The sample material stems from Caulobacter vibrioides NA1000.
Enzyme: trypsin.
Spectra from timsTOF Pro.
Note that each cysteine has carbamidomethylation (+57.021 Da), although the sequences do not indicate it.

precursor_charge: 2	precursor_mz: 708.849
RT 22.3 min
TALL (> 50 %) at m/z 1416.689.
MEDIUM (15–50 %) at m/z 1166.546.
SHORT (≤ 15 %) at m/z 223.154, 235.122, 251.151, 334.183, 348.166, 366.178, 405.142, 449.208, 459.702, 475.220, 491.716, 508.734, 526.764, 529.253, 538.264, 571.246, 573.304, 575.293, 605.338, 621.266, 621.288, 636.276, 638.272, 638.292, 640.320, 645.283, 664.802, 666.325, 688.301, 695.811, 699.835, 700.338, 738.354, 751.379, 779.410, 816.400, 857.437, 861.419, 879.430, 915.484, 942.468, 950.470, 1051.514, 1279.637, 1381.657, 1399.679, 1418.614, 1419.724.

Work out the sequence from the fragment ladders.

Precursor m/z = 708.849, charge = 2+, neutral mass = 1415.683 Da.

From the C-terminus, the y series, with water plus one proton (19.018) as its origin:
y(n) 475.220: +456.202 = a gap (residues unknown)
y(n) 638.292: +163.072 = Y
y(n) 751.379: +113.087 = L/I
y(n) 879.430: +128.051 = Q
y(n) 950.470: +71.040 = A
y(n) 1051.514: +101.044 = T
y(n) 1166.546: +115.032 = D
y(n) 1279.637: +113.091 = L/I
The gap from the last y ion to the whole peptide (MH+) is 137.05, which corresponds to H

b-ion series, N-terminus onward, starting at 1.007 (a proton):
b2 251.151: +250.144 = perhaps H + L/I (order unknown)
b3 366.178: +115.027 = D
b5 538.264: +172.086 = perhaps A + T (order unknown)
b6 666.325: +128.061 = Q
b7 779.410: +113.085 = L/I
b8 942.468: +163.058 = Y
From the last b ion up to MH+ less water: 456.21 = a gap (residues unknown)

So far the sequence reads HLDTAQLY{456.202}, with masses in place of the unread parts. Each L may be isoleucine.

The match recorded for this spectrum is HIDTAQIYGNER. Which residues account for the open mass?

Gap 456.202 -> GNER (456.208)
The peptide's calculated mass is 1415.679 Da.

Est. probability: 99%
Assigned peaks:
mz,ion
223.154,a2
251.151,b2
348.166,b3-H2O
366.178,b3
449.208,b4-H2O
475.220,y4
538.264,b5
621.266,y5-NH3
638.292,y5
640.320,y11++
666.325,b6
699.835,p-H2O++
700.338,p-NH3++
751.379,y6
779.410,b7
861.419,y7-H2O
879.430,y7
942.468,b8
950.470,y8
1051.514,y9
1166.546,y10
1279.637,y11
1416.689,p